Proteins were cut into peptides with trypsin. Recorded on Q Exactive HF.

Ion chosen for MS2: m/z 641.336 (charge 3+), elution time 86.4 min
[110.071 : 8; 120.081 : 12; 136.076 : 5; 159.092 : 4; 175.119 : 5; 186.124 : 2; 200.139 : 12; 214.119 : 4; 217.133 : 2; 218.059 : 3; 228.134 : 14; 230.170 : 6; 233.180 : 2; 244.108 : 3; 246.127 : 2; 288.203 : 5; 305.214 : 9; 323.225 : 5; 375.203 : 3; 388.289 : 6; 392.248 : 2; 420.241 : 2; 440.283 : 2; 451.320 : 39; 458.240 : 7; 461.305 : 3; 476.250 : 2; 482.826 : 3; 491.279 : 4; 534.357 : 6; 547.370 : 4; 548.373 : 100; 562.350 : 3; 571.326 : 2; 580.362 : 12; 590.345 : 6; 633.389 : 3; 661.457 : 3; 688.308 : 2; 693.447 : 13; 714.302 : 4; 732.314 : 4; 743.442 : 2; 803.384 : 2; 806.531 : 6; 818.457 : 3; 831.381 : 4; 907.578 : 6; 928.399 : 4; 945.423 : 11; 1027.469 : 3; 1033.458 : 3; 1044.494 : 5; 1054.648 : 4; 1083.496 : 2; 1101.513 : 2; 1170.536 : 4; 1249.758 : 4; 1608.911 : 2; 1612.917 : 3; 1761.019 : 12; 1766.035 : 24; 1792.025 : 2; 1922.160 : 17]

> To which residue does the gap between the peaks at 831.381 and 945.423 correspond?
The distance between the peaks is 114.042, which fits the residue mass of asparagine (N), 114.043.

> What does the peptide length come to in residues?
Its length is 15 residues.

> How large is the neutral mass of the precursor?
1920.986 Da, which is the difference m/z − 1.00728 multiplied by 3.

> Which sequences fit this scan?
WGLGGTC[Carbamidomethyl]VNVGC[Carbamidomethyl]IPK[TMTpro] (confidence 0.99)

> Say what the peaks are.
- 159.092: W immonium
- 186.124: int VN-CO
- 214.119: int VN
- 218.059: int GC[Carbamidomethyl]
- 228.134: int GLG
- 244.108: b2
- 305.214: tag ion
- 451.320: y1
- 548.373: y2
- 661.457: y3
- 714.302: b7-H2O
- 732.314: b7
- 803.384: a8
- 831.381: b8
- 928.399: b9-NH3
- 945.423: b9
- 1027.469: b10-NH3
- 1044.494: b10
- 1083.496: b11-H2O
- 1101.513: b11

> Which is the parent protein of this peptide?
Thioredoxin reductase 2, mitochondrial (Txnrd2, Q9Z0J5), residues 82 to 96; the same sequence is also encoded elsewhere (other genes: 1).

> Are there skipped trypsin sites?
No.